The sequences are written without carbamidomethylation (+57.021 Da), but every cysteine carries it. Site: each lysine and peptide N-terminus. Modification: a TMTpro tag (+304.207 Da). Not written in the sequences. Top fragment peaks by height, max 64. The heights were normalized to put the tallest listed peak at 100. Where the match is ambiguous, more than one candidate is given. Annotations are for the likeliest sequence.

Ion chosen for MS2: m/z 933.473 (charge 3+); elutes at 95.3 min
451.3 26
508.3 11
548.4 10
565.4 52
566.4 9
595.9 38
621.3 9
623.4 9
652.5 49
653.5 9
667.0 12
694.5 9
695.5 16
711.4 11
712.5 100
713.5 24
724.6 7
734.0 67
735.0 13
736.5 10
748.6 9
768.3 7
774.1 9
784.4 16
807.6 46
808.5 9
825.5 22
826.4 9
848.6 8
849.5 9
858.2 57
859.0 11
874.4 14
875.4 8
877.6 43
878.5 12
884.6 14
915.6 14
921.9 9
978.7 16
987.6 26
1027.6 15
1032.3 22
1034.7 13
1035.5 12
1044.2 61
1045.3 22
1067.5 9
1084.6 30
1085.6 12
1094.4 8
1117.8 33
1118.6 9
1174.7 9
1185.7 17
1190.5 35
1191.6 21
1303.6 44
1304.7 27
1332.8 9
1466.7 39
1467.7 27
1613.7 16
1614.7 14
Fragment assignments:
451.3,y(1)+
548.4,b(2)+ or y(2)-NH3+
565.4,y(2)+
566.4,y(2)+ isotope
595.9,b(7)++
652.5,b(8)++
667.0,y(9)++
694.5,y(3)-H2O+
711.4,b(3)+
712.5,y(3)+
713.5,y(3)+ isotope
734.0,b(9)++
748.6,y(10)++
807.6,b(10)++
825.5,y(4)+
826.4,y(4)+ isotope
858.2,b(11)++
874.4,b(4)+
875.4,b(4)+ isotope
877.6,b(12)-H2O++
987.6,b(14)++
1027.6,y(6)+
1044.2,b(15)++
1067.5,y(7)-NH3+
1084.6,y(7)+
1085.6,y(7)+ isotope
1117.8,b(16)++
1174.7,b(17)++
1185.7,y(8)+
1190.5,b(7)+
1191.6,b(7)+ isotope
1303.6,b(8)+
1304.7,b(8)+ isotope
1332.8,y(9)+
1466.7,b(9)+
1467.7,b(9)+ isotope
1613.7,b(10)+
1614.7,b(10)+ isotope
Ranked matches:
1. DQYYCGVLYFTGSDIFNK - high, 99%
Modifications: only the fixed ones; Monoisotopic mass: 2797.3918 Da; Share of listed intensity explained: 78%; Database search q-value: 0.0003; From protein: DNA polymerase beta (POLB, P06746); Position in protein: 263-280; Neutral mass: 2797.397 Da; Order not fixed by the main ion series: D1-Y3, C5-V7, S13-D14

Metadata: The analysed material came from Homo sapiens. Recorded for this sample: material: retina (macular punch inferior to fovea); mixed in multiplex: post-mortem interval 12 h and 18 h, 7 donors; fraction: high pH fraction 32% acetonitrile. Cleaved with trypsin. Fragment spectra were generated by CID and measured on Orbitrap Eclipse. Fragment tolerance: 0.5 m/z.